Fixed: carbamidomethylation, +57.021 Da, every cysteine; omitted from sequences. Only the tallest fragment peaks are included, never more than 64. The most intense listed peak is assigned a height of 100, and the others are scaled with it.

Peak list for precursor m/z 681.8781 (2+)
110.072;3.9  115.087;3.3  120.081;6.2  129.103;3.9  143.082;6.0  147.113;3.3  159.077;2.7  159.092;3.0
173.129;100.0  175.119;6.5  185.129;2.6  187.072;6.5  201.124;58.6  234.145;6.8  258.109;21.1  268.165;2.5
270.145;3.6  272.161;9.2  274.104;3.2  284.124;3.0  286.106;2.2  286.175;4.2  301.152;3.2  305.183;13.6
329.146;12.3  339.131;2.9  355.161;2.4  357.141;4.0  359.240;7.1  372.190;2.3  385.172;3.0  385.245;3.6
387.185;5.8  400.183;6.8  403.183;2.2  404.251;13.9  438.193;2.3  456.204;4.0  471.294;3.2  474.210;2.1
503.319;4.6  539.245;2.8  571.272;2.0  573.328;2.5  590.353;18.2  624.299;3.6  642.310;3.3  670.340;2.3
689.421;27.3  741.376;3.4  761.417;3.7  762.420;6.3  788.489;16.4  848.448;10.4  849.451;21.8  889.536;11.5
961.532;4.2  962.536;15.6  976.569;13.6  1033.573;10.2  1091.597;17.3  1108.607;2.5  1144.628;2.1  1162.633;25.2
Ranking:
1. SLADSTVVSVVASK (prob. 99%)
Mods: none
Calculated monoisotopic mass: 1361.7402 Da
Explained intensity: 65%
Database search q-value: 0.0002
Protein match: Lipoprotein (SRIMR7_16040, A0ABY3Z2C1)
Organism: Streptomyces rimosus
Stretches of unproven order: S1-L2
What each peak is: y(1)-18 129.103, y(1) 147.113, internal-AS 159.077, a(2) 173.129, internal-LA 185.129, internal-AD 187.072, b(2) 201.124, y(2) 234.145, internal-VVS-18 268.165, b(3) 272.161, internal-ADS 274.104, internal-VVS 286.175, y(3) 305.183, internal-VVSV 385.245, b(4) 387.185, internal-DSTV 403.183, y(4) 404.251, y(5) 503.319, y(6)-17 573.328, y(6) 590.353, y(7) 689.421, y(8) 788.489, y(9) 889.536, y(10) 976.569, y(11) 1091.597, y(12)-18 1144.628, y(12) 1162.633

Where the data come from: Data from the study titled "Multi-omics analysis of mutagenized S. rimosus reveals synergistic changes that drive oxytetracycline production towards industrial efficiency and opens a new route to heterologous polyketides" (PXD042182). Organism: Streptomyces rimosus subsp. rimosus. Sample details: material: cells. Protein digestion was performed with trypsin. Tandem mass spectra were obtained on Q Exactive HF. Multiply charged fragments may be listed at their singly charged m/z, since the data were charge-deconvoluted.